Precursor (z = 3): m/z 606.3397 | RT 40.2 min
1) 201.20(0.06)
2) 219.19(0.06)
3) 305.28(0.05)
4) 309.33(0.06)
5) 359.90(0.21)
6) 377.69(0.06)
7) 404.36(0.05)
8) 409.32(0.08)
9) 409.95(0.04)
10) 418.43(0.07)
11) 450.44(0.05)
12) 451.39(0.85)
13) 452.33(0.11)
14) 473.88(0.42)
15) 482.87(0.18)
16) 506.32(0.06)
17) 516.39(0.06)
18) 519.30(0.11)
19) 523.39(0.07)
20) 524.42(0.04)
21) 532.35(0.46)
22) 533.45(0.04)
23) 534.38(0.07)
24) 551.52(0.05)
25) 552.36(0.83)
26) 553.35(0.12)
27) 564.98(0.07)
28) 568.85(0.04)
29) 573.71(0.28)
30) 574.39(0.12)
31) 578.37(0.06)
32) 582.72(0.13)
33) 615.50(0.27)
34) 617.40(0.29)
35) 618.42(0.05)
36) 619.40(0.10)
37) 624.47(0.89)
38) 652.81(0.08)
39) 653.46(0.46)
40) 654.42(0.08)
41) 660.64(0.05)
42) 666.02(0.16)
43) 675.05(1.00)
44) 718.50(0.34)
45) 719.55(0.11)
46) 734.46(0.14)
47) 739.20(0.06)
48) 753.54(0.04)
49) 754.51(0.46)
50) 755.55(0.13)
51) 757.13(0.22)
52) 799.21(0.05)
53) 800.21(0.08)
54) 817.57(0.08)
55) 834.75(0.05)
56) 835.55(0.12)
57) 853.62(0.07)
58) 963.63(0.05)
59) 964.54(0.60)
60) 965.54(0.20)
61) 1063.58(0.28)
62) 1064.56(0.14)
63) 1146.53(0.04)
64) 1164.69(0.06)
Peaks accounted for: 675.05 b10-H2O++, 624.47 b9-H2O++, 451.39 y1+, 552.36 y2+, 964.54 b6+, 754.51 y4+, 532.35 b7++, 653.46 y3+, 473.88 b6-H2O++, 1063.58 b7+, 965.54 b6+ isotope, 482.87 b6++ or y6-H2O++, 734.46 b4+, 1064.56 b7+ isotope, 582.72 b8++, 755.55 y4+ isotope, 835.55 b5+ or y5-H2O+, 553.35 y2+ isotope, 452.33 y1+ isotope, 619.40 b3+, 817.57 b5-H2O+, 654.42 y3+ isotope, 409.32 b5-H2O++, 523.39 b7-H2O++, 534.38 y2-H2O+, 853.62 y5+, 1164.69 b8+, 506.32 b2+
Interpretation: (+304.21)-SNLDTEVTTTK(+304.21) 0.99
Elemental formula: C63[13C]14H133N19[15N]2O28; Theoretical neutral mass: 1816.0039 Da; Precursor error: -3.7 ppm; Protein: Dual E2 ubiquitin-conjugating enzyme/E3 ubiquitin-protein ligase BIRC6 (Birc6, A0A0G2JZ53); Residues: 2391-2401; Observed mass: 1815.997 Da

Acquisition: Taxonomy: Rattus rattus. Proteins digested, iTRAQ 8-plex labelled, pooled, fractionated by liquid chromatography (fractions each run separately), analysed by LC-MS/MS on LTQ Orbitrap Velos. Conditions of this sample: material: INS-1E insulinoma cells; strain: INS-1E. Digestion of the proteins employed trypsin. Recorded with CID fragmentation (instrument: LTQ Orbitrap Velos). Fragments were measured at unit resolution, so match them within 0.5 m/z.